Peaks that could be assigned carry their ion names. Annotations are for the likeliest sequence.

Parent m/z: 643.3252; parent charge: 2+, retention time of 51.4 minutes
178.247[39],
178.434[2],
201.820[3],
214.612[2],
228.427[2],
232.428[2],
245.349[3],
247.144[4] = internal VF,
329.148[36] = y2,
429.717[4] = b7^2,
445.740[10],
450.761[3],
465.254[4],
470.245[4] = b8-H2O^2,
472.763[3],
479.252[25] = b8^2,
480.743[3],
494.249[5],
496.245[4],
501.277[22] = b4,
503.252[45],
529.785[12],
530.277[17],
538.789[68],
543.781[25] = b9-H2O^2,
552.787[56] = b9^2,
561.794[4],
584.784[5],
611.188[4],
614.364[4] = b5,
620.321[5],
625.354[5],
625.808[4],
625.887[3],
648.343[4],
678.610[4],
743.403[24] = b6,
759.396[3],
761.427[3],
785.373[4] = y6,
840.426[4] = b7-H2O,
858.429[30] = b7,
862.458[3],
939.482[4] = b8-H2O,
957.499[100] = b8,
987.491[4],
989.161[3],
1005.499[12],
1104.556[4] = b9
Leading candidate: RTKDIEDVFY
Confidence: 99%
Close rivals: -
PTMs: none
Calculated monoisotopic mass: 1284.6350 Da
Precursor mass error: +0.6 ppm
Matched intensity: 54%
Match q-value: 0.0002
Protein: Serine/arginine-rich splicing factor 1 (SRSF1, Q07955)
Protein positions: 28-37
Neutral mass: 1284.636 Da

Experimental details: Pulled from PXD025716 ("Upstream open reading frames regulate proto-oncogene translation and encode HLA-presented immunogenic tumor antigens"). The specimen is from Homo sapiens. Conditions of this sample: material: CD34-enriched hematopoietic progenitor cells from mobilized blood; clinical group: benign (no hematological malignancy); extract: HLA class I peptides (W6/32 immunoaffinity); method: nano-LC-MS/MS, Orbitrap Fusion Lumos, CID, positive. Peptides analyzed as is, no protease digest. Dissociation method: CID.